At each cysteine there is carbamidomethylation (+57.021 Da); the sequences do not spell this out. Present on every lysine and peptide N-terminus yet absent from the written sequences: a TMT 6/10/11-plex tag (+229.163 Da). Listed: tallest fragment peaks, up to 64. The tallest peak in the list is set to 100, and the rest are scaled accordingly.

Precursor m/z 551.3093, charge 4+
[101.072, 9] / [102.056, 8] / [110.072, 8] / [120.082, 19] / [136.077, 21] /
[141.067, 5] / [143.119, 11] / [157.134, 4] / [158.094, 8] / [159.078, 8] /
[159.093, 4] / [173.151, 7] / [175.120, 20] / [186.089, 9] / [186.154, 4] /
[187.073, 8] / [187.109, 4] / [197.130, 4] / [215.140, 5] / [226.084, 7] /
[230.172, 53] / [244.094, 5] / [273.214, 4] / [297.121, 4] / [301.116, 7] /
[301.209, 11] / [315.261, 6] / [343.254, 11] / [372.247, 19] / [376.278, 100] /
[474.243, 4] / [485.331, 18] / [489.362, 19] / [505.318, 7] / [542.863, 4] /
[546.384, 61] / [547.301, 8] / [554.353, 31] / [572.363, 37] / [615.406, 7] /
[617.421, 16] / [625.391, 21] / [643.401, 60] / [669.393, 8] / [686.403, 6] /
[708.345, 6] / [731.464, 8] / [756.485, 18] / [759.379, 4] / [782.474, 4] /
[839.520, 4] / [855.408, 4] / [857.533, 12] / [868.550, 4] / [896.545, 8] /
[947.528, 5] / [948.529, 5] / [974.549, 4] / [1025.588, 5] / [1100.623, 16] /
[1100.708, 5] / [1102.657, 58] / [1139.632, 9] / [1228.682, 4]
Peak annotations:
376.278 → y(1)
489.362 → y(2)
546.384 → y(3)
617.421 → y(4)
731.464 → y(5)
974.549 → y(7)
301.209 → b(1)
372.247 → b(2)
485.331 → b(3)
572.363 → b(4)
643.401 → b(5)
756.485 → b(6)
857.533 → b(7)
1228.682 → b(11)
554.353 → b(4)-H2O
625.391 → b(5)-H2O
839.520 → b(7)-H2O
896.545 → b(8)-H2O
1025.588 → b(9)-H2O
1139.632 → b(10)-H2O
273.214 → a(1)
615.406 → a(5)
141.067 → internal SA-H2O
158.094 → internal NA-CO
159.078 → internal SA
186.089 → internal NA
187.073 → internal GE
197.130 → internal LT-H2O
215.140 → internal LT
226.084 → internal EN-H2O
244.094 → internal EN
301.116 → internal GEN
101.072 → imm(Q)
102.056 → imm(E)
230.172 → whole tag
Possible peptides:
1. AAISALTGENADQNAGIK (99%)
Formula: C88[13C]8H162N24[15N]2O32 | Calculated mass: 2201.2058 Da | Bond coverage: 13 of 17

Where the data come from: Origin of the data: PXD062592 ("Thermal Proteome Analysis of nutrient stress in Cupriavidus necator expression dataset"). This one is from Cupriavidus necator H16. Protease: trypsin. The instrument used was Q Exactive. Multiply charged fragments may be listed at their singly charged m/z, since the data were charge-deconvoluted.